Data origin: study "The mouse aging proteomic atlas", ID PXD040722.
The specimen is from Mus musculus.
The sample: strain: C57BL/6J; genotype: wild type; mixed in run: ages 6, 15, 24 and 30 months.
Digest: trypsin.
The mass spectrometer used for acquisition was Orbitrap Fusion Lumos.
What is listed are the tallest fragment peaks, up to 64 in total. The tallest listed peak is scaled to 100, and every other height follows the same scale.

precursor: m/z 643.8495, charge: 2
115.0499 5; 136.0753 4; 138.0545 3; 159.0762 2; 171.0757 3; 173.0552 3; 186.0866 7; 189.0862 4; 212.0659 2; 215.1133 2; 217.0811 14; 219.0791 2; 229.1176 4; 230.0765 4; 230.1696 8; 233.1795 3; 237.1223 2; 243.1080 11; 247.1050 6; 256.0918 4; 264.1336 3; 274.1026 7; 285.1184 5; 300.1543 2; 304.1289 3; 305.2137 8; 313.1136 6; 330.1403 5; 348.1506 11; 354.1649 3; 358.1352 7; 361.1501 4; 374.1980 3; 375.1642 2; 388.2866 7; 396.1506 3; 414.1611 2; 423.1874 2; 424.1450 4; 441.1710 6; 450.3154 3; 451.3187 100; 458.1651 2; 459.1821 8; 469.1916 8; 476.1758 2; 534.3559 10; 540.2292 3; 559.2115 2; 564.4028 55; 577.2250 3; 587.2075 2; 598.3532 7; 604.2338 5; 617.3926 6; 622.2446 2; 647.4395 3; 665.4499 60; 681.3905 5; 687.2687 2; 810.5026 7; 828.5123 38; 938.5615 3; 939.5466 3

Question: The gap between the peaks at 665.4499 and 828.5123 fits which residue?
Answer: The spacing of 163.0624 matches tyrosine (Y), whose residue mass is 163.0633.

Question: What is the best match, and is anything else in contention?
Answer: TDGGQYTLK[TMTpro]
Reliability: secure, 99%

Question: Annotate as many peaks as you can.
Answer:
115.0499	internal-GG
136.0753	immonium Y
173.0552	internal-DG
186.0866	internal-GQ
189.0862	a2
217.0811	b2
230.0765	internal-DGG
243.1080	internal-GGQ
256.0918	b3-H2O
274.1026	b3
305.2137	whole tag
313.1136	b4-H2O
358.1352	internal-DGGQ
441.1710	b5-H2O
451.3187	y1
459.1821	b5
564.4028	y2
604.2338	b6-H2O
622.2446	b6
647.4395	y3-H2O
665.4499	y3
810.5026	y4-H2O
828.5123	y4
938.5615	y5-H2O
939.5466	y5-NH3

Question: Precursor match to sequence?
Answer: The calculated m/z is 643.8492, so the error is +0.4 ppm.